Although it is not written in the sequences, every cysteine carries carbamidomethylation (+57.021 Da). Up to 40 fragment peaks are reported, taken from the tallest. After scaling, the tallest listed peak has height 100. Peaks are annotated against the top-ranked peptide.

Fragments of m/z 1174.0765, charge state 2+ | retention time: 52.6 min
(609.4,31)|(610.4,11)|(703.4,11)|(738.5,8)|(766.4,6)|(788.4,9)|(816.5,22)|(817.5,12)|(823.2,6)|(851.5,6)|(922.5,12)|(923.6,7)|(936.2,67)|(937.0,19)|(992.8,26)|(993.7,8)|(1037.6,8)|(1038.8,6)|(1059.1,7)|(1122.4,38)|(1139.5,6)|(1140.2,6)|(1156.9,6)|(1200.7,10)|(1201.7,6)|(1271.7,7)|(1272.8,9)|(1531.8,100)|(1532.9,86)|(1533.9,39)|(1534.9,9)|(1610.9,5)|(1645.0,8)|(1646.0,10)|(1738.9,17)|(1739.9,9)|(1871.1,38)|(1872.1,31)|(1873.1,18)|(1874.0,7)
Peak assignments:
y5 609.4
y6 +E 738.5
y7 +L 851.5
y8 +A 922.5
y9 +D 1037.6
y10 +Y 1200.7
y11 +A 1271.7
y13 +PY 1531.8
y13 2+ 766.4
y14 +L 1645.0
y14 2+ 823.2
y16 +PE 1871.1
y16 2+ 936.2
y17 2+ +L 992.8
b6 703.4
b7 +L 816.5
b15 1738.9
a7 788.4
y5 M+1 610.4
b7 M+1 817.5
y8 M+1 923.6
y9 M+1 1038.8
y10 M+1 1201.7
y13 M+1 1532.9
y14 M+1 1646.0
b15 M+1 1739.9
y16 M+1 1872.1
Peptide: AYELPELPYAYDALEPHIDK - 99%
Mods: none; Formula: C110H159N23O34; Monoisotopic mass: 2346.1420 Da; Precursor mass error: -1.5 ppm; Matched intensity: 76%; Cleavages seen: 11 of 19; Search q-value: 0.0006; From protein: Superoxide dismutase [Mn] (sodA, P54375); Protein's organism: Bacillus subtilis; Observed mass: 2346.138 Da

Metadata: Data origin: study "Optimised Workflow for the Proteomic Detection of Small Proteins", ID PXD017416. Organism: Bacillus subtilis subsp. subtilis str. 168. Proteins were digested with trypsin. Fragmented using CID. MS2 resolution: low (0.5 m/z tolerance).